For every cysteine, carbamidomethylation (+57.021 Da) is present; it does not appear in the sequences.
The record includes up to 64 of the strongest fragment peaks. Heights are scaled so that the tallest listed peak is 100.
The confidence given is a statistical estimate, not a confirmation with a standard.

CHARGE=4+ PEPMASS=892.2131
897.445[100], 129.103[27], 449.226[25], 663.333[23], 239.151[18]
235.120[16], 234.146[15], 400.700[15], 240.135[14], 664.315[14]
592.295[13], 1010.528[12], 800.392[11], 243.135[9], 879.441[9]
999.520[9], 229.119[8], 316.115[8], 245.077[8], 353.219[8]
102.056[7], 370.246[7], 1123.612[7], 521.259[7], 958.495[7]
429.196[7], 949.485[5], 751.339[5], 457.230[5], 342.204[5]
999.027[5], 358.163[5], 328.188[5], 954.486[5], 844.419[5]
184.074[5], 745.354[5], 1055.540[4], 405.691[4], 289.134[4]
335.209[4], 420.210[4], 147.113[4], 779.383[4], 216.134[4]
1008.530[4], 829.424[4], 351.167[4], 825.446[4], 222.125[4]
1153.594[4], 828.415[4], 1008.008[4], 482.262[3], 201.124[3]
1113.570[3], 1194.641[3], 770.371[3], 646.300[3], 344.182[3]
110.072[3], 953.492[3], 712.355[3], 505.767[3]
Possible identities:
- QKIETELETVCKDVLEVLDEALIPHAATGESK [probable]
Formula: C154H257N39O55S
Calculated mass: 3564.8233 Da
Precursor error: -0.0 ppm
Share of listed intensity explained: 86%
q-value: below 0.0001
Neutral mass: 3564.823 Da
Residues the ladder does not order: Q1-I3, E4-E16, V17-E20, G29-E30
Peak identities: 102.06: imm(E), 110.07: imm(H), 129.10: y1-H2O, 147.11: y1, 201.12: internal TV, 216.13: y2-H2O, 229.12: internal EV, 234.15: y2, 235.12: internal PH, 239.15: b2-H2O, 240.14: b2-NH3, 243.14: internal IE, 245.08: internal DE, 289.13: internal CK, 316.12: internal DEA, 328.19: internal DVL, 342.20: internal VLE, 344.18: internal IET, 353.22: b3-NH3, 358.16: internal LDE, 370.25: b3, 400.70: y8++, 420.21: y4, 429.20: internal LDEA, 449.23: y9++, 457.23: internal DVLE, 482.26: b4-NH3, 505.77: y10++, 521.26: y5, 592.30: y6, 646.30: y7-NH3, 663.33: y7, 712.36: b6-NH3, 779.38: b13-NH3++, 800.39: y8, 828.42: b14-H2O++, 879.44: y9-H2O, 897.45: y9, 949.49: b16-H2O++, 953.49: b8-H2O, 954.49: b8-NH3, 958.50: b16++, 999.03: b17-H2O++, 999.52: b17-NH3++, 1010.53: y10, 1113.57: b19-NH3++, 1123.61: y11, 1194.64: y12

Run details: The sample is from Neurospora crassa. Experimental condition: strain: FGSC 2489; genotype: wild type; medium: Vogel's salts, pre-grown on 2% sucrose; treatment: D-xylose; dose: 2 mM; time: 2 minute. Protease for the digest: trypsin. Instrument used: Q Exactive.